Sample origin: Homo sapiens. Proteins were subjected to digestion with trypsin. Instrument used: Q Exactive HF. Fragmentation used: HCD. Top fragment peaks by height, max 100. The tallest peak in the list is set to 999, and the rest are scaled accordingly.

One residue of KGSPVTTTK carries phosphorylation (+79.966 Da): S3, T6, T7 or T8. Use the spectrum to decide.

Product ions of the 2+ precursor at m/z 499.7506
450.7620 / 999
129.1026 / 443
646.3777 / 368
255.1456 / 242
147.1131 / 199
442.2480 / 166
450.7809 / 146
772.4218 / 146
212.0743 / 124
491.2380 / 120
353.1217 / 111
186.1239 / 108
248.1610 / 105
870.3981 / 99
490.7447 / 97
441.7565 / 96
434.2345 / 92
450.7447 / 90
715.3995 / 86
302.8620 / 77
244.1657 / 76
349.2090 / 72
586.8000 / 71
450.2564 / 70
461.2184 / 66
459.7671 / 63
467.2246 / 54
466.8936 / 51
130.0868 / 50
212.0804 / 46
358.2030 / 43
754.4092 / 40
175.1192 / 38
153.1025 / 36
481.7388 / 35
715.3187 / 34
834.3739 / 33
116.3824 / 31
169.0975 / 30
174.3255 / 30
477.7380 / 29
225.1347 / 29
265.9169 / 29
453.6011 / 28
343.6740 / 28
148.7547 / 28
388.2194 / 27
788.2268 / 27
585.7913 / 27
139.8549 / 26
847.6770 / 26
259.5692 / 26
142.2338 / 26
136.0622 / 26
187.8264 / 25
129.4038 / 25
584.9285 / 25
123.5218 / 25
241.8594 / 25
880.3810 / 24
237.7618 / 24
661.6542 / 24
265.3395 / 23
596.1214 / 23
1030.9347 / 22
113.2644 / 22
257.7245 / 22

Position of the modification: S3. Written out: KGS(+79.97)PVTTTK. Take b(3) at 353.1217, y(4) at 450.2564 and y(6) at 646.3777: this evidence fits S3 and not T6. ion(s): y(3) at 349.2090, b(3) at 353.1217 and y(6) at 646.3777 | fits: S3 | does not fit: T7. On the basis of y(2) at 248.1610, b(3) at 353.1217 and y(6) at 646.3777, the site that fits is S3, not T8.

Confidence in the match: firm
Matched peaks: 147.11 = y(1), 248.16 = y(2), 349.21 = y(3), 450.26 = y(4), 646.38 = y(6), 870.40 = y(8), 186.12 = b(2), 353.12 = b(3), 129.10 = y(1)-H2O, 130.09 = y(1)-NH3, 715.40 = y(7)-H3PO4, 358.20 = y(7)-H3PO4++, 772.42 = y(8)-H3PO4, 169.10 = b(2)-NH3, 255.15 = b(3)-H3PO4, 754.41 = b(8)-H3PO4, 834.37 = b(8)-H2O, 450.76 = precursor-H3PO4++, 490.74 = precursor-H2O++, 491.24 = precursor-NH3++